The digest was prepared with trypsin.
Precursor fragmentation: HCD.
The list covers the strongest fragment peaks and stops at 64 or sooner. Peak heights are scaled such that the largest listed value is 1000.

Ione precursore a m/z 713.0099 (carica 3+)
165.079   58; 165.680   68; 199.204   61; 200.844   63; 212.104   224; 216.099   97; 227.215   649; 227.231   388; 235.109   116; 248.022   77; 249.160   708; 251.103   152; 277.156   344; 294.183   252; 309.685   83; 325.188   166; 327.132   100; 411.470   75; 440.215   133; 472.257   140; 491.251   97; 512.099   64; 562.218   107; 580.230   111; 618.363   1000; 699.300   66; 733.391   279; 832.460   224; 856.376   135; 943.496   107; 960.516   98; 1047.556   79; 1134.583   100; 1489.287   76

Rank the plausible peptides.
YIVDYSDFSSQVDPNIFK
Confidence in the match: 99%
Alternatives: nothing close

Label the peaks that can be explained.
618.363 y5, 249.160 a2, 277.156 b2, 733.391 y6, 294.183 y2, 212.104 int PN, 832.460 y7, 325.188 int PNI, 251.103 int YS, 472.257 int PNIF, 856.376 b7, 440.215 int QVDP, 235.109 int FS, 943.496 y8-NH3, 1134.583 y10, 327.132 int DPN, 960.516 y8, 491.251 b4, 216.099 int SQ, 309.685 y5++, 1047.556 y9